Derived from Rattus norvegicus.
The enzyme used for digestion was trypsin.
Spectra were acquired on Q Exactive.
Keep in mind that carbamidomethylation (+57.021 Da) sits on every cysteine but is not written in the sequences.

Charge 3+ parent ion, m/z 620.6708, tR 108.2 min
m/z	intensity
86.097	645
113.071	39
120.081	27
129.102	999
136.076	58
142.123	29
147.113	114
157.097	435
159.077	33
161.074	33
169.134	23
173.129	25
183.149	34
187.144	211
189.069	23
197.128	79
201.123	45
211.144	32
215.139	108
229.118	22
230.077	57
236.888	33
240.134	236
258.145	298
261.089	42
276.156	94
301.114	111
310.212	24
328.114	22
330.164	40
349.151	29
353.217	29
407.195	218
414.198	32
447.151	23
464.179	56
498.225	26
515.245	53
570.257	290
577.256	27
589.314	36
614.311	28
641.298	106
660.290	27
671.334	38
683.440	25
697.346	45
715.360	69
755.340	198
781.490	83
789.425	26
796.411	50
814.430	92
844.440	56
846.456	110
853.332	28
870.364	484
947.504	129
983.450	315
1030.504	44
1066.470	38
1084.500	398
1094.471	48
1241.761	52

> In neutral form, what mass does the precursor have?
Subtract 1.00728 from the m/z and multiply the result by 3: 1858.991 Da.

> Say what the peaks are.
mz,ion
147.113,y1
589.314,y5
789.425,y7
846.456,y8
947.504,y9
258.145,b2
614.311,b5
715.360,b6
814.430,b7
129.102,y1-H2O
240.134,b2-H2O
697.346,b6-H2O
796.411,b7-H2O
330.164,internal-ETV
86.097,Imm-L/I

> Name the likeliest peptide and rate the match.
KENIETVVTGSLDDLVK - 98%

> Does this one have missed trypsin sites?
missed=1; after K1.

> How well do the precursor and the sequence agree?
Calculation gives m/z 620.6702, hence an error of +1.0 ppm.

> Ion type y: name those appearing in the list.
y1, y5, y7, y8 and y9.